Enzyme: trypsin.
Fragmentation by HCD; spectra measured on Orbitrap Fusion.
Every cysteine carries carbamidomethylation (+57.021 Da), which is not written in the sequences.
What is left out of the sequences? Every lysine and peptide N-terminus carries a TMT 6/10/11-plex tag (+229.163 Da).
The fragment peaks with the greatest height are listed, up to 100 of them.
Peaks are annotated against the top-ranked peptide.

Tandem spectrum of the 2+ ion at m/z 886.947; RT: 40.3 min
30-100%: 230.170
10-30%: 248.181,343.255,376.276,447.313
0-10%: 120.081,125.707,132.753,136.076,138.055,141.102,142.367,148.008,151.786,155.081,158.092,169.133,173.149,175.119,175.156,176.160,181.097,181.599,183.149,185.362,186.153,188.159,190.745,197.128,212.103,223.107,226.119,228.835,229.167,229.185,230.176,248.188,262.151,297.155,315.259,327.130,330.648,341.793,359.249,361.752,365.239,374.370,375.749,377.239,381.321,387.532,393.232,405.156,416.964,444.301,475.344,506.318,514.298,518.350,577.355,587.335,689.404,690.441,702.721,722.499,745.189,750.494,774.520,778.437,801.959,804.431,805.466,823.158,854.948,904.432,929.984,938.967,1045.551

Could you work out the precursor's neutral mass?
Applying (m/z − 1.00728) × 2 yields 1771.879 Da.

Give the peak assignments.
230.170 (intact tag), 343.255 (b(1)), 577.355 (b(3)), 805.466 (b(5)), 904.432 (y(8)-CH4SO), 315.259 (a(1)), 506.318 (b(2)), 175.119 (y(1)), 854.948 (prec-CH4SO^2), 136.076 (immonium Y), 690.441 (b(4)), 405.156 (y(3)-NH3), 158.092 (y(1)-NH3), 262.151 (y(2))

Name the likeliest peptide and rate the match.
LYALDQM[Oxidation]IASCSR (prob. 0.99)

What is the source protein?
RB1-inducible coiled-coil protein 1 (Rb1cc1, D3ZHK4), residues 368 to 380.

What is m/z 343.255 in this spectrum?
m/z 343.255 corresponds to b(1), i.e. the first residue (L), charge 1+.